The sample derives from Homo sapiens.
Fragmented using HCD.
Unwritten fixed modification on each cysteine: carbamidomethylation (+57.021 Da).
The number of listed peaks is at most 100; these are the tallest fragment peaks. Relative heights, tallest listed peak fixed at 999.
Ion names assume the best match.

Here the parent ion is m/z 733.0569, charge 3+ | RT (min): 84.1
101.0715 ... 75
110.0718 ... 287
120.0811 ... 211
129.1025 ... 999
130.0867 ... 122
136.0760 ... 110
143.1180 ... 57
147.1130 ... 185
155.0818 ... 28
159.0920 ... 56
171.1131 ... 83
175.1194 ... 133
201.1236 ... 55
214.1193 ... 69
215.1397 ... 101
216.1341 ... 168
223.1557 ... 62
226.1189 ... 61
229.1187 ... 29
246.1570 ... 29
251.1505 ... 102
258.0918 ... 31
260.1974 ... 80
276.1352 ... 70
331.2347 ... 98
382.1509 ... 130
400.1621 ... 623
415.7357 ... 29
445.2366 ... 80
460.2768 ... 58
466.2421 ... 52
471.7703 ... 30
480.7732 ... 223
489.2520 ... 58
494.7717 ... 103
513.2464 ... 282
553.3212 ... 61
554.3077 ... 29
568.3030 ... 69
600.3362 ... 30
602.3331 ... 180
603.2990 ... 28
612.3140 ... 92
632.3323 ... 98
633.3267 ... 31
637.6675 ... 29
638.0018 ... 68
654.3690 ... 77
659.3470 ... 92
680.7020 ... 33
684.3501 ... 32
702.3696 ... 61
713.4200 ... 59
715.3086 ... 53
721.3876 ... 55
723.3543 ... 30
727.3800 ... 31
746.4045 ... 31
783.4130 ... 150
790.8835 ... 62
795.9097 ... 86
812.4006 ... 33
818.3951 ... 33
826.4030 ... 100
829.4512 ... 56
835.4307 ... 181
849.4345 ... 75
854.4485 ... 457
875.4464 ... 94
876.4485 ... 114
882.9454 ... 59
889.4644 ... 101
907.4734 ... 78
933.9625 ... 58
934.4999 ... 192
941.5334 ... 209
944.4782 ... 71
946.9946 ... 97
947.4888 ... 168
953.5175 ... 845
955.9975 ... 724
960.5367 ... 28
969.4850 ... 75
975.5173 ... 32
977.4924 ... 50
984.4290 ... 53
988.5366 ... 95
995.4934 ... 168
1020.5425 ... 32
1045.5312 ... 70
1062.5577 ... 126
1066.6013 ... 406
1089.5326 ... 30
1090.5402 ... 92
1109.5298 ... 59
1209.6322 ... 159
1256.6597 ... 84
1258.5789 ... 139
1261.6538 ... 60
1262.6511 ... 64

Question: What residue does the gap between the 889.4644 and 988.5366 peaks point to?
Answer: Spacing 99.0722 -> valine (V), residue mass 99.0684.

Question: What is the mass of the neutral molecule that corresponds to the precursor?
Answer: 2196.149 Da, from (m/z − 1.00728) × 3.

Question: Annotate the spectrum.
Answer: 147.1130 (y1 +K), 260.1974 (y2 +L), 331.2347 (y3 +A), 460.2768 (y4 +E), 721.3876 (y6 +NF), 835.4307 (y7 +N), 934.4999 (y8 +V), 1062.5577 (y9 +Q), 1209.6322 (y10 +F), 907.4734 (y15^2), 955.9975 (y16^2 +P), 637.6675 (y16^3), 889.4644 (b8), 445.2366 (b8^2), 988.5366 (b9 +V), 494.7717 (b9^2), 568.3030 (b10^2 +F), 632.3323 (b11^2 +Q), 795.9097 (b14^2 +VNN), 933.9625 (b16^2 +FE), 969.4850 (b17^2 +A), 129.1025 (y1-18), 130.0867 (y1-17), 1045.5312 (y9-17), 946.9946 (y16-18^2), 947.4888 (y16-17^2), 960.5367 (a9), 727.3800 (p-17^3), 466.2421 (int. PPRD), 603.2990 (int. PPRDH), 702.3696 (int. PPRDHV), 101.0715 (imm(Q)), 110.0718 (imm(H)), 120.0811 (imm(F))

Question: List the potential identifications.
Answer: {"ASKPPRDHVFQVNNFEALK": "99%"}